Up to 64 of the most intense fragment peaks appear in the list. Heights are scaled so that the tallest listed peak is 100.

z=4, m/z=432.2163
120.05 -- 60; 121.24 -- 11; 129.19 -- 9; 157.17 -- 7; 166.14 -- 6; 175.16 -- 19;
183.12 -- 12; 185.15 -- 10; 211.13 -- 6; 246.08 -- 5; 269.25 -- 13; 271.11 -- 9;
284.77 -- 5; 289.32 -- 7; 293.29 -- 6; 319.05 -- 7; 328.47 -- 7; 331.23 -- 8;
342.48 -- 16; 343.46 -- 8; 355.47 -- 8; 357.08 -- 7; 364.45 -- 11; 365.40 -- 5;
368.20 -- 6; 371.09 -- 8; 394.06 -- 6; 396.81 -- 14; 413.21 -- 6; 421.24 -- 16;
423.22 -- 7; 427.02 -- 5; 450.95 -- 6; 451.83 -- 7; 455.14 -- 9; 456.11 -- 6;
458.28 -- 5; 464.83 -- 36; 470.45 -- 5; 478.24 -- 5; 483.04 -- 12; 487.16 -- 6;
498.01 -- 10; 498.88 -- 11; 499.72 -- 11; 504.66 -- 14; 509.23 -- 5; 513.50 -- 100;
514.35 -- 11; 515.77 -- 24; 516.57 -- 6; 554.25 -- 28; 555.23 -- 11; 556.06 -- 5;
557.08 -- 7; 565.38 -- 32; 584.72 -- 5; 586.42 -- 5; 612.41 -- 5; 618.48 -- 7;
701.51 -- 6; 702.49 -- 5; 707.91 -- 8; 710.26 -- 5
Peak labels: [(175.16, "y1 +R"), (331.23, "y2 +R"), (364.45, "y6(2+)"), (421.24, "y7(2+) +N"), (464.83, "y8(2+) +S"), (513.50, "y9(2+) +P"), (269.25, "b2 +MH"), (368.20, "b3 +V"), (483.04, "b4 +D"), (554.25, "b5 +A"), (612.41, "y5-18"), (120.05, "Imm-F"), (555.23, "b5 iso1")]
Best candidate: MHVDAFPSNPIGERR 99%
PTMs: none
Molecular formula: C74H116N24O22S
Calculated monoisotopic mass: 1724.8417 Da
Error: -3.2 ppm
Explained intensity: 44%
Bonds covered: 10 of 14
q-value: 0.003

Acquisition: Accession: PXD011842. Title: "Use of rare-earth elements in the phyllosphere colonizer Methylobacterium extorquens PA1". Sample origin: Methylorubrum extorquens PA1. Sample details: strain: PA1; material: bacterial cells; setting: in planta (Arabidopsis thaliana phyllosphere). Digestion: trypsin. Instrument: Orbitrap Fusion (fragmentation by HCD). Fragments were measured at unit resolution, so match them within 0.5 m/z.